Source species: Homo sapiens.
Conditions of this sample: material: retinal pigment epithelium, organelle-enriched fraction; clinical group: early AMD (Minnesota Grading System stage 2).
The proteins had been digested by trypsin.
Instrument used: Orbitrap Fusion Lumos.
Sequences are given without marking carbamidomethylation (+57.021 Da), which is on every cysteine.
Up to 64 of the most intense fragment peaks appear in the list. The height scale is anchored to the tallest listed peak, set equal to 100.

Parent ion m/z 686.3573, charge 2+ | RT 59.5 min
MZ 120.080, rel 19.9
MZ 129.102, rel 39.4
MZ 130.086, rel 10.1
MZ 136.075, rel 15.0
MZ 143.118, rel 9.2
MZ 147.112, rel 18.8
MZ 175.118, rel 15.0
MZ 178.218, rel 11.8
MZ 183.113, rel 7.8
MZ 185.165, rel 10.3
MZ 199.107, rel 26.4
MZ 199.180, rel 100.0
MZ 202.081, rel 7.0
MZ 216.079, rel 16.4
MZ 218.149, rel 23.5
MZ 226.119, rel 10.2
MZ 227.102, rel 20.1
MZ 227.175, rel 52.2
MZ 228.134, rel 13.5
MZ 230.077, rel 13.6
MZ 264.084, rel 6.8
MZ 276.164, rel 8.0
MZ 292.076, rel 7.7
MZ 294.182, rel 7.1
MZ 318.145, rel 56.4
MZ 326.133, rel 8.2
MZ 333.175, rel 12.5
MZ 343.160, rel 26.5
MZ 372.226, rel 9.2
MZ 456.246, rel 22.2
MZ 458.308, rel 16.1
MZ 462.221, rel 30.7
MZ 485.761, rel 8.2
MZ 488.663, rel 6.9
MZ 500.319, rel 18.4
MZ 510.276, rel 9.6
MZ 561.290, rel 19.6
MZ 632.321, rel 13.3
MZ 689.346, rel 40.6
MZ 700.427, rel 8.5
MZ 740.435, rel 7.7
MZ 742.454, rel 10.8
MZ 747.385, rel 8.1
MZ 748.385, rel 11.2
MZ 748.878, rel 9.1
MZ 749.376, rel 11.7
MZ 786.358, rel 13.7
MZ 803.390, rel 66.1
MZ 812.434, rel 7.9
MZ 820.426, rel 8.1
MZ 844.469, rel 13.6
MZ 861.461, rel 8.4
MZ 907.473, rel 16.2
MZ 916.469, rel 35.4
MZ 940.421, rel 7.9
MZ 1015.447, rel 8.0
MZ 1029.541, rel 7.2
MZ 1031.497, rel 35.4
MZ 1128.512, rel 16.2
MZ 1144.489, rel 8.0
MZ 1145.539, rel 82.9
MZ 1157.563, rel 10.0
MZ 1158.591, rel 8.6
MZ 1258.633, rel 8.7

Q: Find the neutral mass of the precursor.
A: Subtract 1.00728 from the m/z and multiply the result by 2: 1370.700 Da.

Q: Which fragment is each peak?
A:
147.112 y1 +K
218.149 y2 +A
333.175 y3 +D
462.221 y4 +E
561.290 y5 +V
632.321 y6 +A
689.346 y7 +G
803.390 y8 +N
916.469 y9 +L
1031.497 y10 +D
1145.539 y11 +N
1258.633 y12 +L
227.175 b2 +LL
456.246 b4 +ND
129.102 y1-H2O
130.086 y1-NH3
786.358 y8-NH3
1128.512 y11-NH3
199.180 a2
202.081 internal ND-CO
228.134 internal LN
230.077 internal ND
343.160 internal LND

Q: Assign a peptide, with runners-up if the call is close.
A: LLNDLNGAVEDAK [0.99]